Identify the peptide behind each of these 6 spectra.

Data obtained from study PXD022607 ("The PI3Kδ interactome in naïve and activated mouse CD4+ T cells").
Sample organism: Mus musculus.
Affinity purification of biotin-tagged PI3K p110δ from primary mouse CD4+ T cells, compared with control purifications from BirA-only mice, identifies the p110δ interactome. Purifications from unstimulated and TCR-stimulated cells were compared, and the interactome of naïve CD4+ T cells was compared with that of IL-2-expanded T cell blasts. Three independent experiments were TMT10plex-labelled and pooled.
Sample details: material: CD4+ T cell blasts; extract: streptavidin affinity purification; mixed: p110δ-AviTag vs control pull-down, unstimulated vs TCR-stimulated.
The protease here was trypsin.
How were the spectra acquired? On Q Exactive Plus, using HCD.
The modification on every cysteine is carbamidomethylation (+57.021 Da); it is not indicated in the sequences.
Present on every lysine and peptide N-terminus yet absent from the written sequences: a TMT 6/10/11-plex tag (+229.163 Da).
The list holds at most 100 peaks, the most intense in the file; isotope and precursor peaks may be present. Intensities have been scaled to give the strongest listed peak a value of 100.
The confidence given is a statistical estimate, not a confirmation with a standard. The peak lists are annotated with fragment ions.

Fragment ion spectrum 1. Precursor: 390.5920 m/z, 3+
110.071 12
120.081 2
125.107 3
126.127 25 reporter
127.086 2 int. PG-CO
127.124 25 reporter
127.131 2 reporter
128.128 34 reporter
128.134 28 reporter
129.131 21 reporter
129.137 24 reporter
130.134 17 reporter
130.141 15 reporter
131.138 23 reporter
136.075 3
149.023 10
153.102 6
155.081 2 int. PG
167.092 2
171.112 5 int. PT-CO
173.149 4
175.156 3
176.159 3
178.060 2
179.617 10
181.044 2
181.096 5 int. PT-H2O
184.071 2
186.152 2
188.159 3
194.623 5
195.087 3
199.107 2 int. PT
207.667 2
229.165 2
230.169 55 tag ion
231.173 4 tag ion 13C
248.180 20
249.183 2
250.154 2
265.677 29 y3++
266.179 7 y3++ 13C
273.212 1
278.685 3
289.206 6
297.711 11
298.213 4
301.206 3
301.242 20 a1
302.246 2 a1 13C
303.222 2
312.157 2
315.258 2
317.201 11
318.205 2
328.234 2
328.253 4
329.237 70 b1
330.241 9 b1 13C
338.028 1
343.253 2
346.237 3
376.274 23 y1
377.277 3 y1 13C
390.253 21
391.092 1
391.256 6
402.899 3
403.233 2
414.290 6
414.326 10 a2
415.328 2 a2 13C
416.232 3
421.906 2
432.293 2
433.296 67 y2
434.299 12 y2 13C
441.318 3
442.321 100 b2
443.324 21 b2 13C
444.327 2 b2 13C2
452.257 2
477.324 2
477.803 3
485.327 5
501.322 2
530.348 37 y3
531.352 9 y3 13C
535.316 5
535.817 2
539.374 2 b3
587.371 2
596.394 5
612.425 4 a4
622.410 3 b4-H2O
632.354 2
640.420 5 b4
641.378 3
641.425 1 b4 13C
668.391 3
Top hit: VIPTPGK
Probability correct: 95%
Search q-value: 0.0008

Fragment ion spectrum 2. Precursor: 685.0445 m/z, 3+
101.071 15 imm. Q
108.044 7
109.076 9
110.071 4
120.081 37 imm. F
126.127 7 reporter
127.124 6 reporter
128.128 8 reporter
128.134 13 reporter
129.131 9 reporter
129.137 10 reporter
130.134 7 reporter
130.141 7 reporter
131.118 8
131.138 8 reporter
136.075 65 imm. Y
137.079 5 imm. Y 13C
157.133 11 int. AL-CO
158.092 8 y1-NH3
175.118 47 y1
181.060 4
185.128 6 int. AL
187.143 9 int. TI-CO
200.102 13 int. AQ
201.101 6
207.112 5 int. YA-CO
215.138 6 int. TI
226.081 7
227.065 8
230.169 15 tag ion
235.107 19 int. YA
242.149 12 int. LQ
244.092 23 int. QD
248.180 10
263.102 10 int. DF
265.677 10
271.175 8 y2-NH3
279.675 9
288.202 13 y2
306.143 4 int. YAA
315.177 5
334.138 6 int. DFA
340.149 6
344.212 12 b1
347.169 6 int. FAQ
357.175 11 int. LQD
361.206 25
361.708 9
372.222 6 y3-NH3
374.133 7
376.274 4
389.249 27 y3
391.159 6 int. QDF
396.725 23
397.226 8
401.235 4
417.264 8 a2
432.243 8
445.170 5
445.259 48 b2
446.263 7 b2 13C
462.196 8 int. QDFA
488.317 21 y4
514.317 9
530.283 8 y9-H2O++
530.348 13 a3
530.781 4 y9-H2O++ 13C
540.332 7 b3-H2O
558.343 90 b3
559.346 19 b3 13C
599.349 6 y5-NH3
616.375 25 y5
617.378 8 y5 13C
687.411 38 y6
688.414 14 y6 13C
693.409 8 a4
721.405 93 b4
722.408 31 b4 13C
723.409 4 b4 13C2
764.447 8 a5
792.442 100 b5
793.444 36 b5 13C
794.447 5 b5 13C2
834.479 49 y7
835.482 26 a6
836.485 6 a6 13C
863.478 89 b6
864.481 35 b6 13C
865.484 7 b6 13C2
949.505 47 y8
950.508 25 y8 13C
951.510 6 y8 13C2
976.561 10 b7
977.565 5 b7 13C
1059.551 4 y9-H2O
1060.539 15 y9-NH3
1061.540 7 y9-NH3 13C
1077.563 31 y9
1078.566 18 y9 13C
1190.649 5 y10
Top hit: NTIYAALQDFAQVTLR
Probability correct: 99%
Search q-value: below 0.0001
Protein's organism: Mus musculus

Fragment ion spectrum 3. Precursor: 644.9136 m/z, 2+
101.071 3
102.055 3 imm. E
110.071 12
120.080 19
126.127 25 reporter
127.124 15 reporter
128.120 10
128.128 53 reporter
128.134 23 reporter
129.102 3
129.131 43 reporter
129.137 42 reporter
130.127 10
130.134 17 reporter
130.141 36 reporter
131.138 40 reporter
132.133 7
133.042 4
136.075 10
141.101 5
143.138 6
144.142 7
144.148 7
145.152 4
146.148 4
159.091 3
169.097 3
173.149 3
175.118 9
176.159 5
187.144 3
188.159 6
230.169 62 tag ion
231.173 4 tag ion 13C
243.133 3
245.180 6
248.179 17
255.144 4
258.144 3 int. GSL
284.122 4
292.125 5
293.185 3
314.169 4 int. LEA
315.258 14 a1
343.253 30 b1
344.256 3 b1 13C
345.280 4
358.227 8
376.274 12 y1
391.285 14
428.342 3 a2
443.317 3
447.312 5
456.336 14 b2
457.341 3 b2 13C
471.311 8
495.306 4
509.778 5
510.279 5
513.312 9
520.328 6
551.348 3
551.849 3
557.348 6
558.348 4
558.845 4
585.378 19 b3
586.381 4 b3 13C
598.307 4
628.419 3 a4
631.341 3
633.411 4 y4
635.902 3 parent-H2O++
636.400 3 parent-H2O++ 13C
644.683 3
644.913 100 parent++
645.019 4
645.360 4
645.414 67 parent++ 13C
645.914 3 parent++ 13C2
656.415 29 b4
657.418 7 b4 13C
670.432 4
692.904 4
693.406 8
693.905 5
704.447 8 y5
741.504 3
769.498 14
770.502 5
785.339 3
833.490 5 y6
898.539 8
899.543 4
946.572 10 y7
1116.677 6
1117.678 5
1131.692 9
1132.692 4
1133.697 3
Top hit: LLEAGSLK
Probability correct: 95%
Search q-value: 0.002

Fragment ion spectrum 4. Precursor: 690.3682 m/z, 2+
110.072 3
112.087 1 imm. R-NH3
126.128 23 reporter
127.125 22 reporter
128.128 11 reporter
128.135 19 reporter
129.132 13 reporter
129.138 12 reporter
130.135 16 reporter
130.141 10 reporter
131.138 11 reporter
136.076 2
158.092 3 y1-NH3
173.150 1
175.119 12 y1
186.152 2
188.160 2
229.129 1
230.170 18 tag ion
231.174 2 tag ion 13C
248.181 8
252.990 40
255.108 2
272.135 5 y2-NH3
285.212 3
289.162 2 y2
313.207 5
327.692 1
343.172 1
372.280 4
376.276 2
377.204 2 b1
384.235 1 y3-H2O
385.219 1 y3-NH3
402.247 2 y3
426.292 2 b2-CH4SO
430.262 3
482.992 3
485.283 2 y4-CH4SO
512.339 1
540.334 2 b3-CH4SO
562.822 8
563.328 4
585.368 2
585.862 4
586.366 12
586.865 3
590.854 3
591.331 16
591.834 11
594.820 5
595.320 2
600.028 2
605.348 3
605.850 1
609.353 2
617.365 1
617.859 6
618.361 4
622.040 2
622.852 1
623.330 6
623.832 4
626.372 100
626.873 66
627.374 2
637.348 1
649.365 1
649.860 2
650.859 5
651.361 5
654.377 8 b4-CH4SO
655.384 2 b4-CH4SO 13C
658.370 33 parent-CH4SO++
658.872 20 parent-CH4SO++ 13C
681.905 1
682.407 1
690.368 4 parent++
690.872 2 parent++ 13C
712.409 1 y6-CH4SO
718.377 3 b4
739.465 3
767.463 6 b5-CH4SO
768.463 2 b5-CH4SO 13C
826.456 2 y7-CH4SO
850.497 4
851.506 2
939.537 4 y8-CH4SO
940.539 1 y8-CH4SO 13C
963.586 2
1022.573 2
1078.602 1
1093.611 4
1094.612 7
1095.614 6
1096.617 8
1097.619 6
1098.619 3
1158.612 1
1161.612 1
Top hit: M[Oxidation]LNNLM[Oxidation]LNR
Probability correct: 90%
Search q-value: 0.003
Protein's organism: Mus musculus

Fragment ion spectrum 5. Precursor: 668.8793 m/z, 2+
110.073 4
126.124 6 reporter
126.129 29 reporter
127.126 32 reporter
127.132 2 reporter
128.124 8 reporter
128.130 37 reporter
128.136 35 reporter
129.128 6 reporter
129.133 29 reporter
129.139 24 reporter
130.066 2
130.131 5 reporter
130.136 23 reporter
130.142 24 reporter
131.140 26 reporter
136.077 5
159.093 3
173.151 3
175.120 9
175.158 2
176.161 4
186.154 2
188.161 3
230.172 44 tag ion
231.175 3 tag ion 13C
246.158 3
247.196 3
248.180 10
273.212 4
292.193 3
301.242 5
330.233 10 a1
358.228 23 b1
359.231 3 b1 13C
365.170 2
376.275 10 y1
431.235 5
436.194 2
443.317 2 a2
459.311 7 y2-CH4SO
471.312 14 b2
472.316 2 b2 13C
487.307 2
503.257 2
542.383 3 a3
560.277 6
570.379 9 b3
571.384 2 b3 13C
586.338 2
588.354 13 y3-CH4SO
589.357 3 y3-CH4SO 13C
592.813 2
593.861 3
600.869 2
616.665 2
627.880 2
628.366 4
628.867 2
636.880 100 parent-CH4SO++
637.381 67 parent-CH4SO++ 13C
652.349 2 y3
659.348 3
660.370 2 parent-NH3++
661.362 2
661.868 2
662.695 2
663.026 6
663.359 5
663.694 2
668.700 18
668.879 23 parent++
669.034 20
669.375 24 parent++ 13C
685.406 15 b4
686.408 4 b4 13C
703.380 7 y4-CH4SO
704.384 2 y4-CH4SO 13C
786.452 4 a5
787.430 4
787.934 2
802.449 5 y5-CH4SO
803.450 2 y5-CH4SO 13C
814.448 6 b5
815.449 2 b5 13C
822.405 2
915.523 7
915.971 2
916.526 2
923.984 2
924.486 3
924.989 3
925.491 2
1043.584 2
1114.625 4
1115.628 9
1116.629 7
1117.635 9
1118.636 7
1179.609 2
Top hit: QLVDEM[Oxidation]K
Probability correct: 99%
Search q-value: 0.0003
Protein's organism: Mus musculus

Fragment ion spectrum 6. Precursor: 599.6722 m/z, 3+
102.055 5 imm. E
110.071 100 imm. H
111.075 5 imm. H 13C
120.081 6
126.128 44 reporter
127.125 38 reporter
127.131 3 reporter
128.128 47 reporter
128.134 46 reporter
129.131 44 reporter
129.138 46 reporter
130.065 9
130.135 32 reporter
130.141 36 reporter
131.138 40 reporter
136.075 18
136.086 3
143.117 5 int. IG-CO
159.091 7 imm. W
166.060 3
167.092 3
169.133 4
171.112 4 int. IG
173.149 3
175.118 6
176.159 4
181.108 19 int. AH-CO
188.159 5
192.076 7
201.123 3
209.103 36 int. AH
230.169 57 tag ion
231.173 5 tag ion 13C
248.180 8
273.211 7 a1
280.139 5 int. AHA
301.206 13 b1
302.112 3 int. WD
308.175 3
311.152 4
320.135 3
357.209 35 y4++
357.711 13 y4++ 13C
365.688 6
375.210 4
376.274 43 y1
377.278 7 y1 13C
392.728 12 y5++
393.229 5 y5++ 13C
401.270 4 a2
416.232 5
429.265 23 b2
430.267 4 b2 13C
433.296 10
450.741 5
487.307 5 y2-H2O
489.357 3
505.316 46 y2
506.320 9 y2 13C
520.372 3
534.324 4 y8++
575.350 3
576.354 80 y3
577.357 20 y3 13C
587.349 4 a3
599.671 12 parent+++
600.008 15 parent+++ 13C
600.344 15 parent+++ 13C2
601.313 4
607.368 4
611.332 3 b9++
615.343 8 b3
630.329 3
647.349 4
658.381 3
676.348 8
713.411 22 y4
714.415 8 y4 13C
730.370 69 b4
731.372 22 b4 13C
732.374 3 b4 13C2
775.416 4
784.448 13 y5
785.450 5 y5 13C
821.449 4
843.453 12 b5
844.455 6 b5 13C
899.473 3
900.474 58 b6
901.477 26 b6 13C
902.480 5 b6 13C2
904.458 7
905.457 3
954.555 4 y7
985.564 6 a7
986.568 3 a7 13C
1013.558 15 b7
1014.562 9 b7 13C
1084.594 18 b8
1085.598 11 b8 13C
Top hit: AQWDIGIAHAEK
Probability correct: 99%
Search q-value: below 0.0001
Protein's organism: Mus musculus